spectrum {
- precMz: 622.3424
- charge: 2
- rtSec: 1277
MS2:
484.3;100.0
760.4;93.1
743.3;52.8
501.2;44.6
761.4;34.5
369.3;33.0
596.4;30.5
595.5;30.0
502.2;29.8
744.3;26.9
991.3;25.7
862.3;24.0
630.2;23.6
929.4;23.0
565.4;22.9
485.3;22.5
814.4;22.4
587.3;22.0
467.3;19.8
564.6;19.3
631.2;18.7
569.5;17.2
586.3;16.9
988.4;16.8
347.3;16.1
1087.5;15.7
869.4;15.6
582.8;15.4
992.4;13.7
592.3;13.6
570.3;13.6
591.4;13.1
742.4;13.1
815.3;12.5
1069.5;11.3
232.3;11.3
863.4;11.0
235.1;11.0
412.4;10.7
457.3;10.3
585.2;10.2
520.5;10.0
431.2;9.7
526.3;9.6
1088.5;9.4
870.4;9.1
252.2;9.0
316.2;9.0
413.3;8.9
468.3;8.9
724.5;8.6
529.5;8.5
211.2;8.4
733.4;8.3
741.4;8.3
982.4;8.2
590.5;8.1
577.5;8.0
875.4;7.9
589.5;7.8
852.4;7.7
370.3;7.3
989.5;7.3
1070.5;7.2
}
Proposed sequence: RVIDEQQISR
Assignment confidence: confident
Mods: none
Error: +1.8 ppm
Intensity explained: 45%
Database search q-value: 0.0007
Protein match: Transcriptional regulator ATRX homolog (XNP, Q9GQN5)
Residues: 1068-1077
Organism: Drosophila melanogaster
Precursor neutral mass: 1242.670 Da
Order not fixed by the main ion series: none
Labelled peaks: y(5)++ (316.2); b(3) (369.3); b(3) iso1 (370.3); b(4)-NH3 (467.3); b(4) (484.3); b(4) iso1 (485.3); b(6) (741.4); y(6)-H2O (742.4); y(6)-NH3 (743.3); y(6)-NH3 iso1 (744.3); y(6) (760.4); y(6) iso1 (761.4); b(7)-NH3 (852.4); b(7) (869.4); b(7) iso1 (870.4); y(7) (875.4); b(8) (982.4); y(8) (988.4); y(8) iso1 (989.5); b(9) (1069.5); y(9) (1087.5); y(9) iso1 (1088.5)

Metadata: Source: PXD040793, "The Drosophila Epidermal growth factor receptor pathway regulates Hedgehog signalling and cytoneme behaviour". The sample was sourced from Drosophila melanogaster. Sample conditions: material: whole larvae; genotype: act-Gal4, Gal80ts > UAS-Ihog-RFP; treatment: RFP-Trap pull-down of Ihog-RFP; time: 18 h transgene expression; extract: RFP-Trap immunoprecipitate. Digestion protease: trypsin. Setup: LTQ Orbitrap Velos, CID. MS2 resolution: low (0.5 m/z tolerance).